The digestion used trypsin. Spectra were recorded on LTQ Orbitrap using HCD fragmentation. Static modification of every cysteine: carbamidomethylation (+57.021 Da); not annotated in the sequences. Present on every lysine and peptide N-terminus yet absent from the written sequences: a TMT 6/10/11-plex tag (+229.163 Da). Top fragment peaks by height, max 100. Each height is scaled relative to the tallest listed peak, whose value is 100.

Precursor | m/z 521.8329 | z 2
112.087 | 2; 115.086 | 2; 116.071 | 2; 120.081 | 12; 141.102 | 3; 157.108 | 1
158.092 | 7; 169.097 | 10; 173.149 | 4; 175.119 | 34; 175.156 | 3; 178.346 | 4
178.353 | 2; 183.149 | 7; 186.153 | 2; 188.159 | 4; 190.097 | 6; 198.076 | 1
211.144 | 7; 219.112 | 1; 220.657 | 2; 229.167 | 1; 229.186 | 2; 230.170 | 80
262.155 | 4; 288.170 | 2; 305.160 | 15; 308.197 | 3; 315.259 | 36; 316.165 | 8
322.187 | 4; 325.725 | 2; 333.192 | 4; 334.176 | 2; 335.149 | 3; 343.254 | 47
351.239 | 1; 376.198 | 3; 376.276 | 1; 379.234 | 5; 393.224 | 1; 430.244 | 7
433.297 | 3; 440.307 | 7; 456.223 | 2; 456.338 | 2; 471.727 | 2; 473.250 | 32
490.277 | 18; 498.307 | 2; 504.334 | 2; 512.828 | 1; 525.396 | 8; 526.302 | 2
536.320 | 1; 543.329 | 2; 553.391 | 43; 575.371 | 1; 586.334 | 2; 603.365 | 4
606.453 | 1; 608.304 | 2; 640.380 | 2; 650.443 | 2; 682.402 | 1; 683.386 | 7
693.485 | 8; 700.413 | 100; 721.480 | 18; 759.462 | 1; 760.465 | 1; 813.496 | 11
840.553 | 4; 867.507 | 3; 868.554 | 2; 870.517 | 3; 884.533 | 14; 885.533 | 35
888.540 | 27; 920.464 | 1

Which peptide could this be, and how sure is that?
LPLPAFR (99%)

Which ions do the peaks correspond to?
112.087: imm(R-NH3), 120.081: imm(F), 141.102: int. PA-CO, 157.108: y1-H2O, 158.092: y1-NH3, 169.097: int. PA, 175.119: y1, 183.149: int. PL-CO, 211.144: int. PL, 219.112: int. AF, 230.170: tag ion, 305.160: y2-NH3, 308.197: int. PLP, 315.259: a1, 316.165: int. PAF, 322.187: y2, 343.254: b1, 376.198: y3-NH3, 379.234: int. PLPA, 393.224: y3, 440.307: b2, 473.250: y4-NH3, 490.277: y4, 512.828: p-H2O^2, 525.396: a3, 526.302: int. PLPAF, 553.391: b3, 586.334: y5-NH3, 603.365: y5, 650.443: b4, 683.386: y6-NH3, 693.485: a5, 700.413: y6, 721.480: b5, 840.553: a6, 868.554: b6

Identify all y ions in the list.
y1, y2, y3, y4, y5 and y6.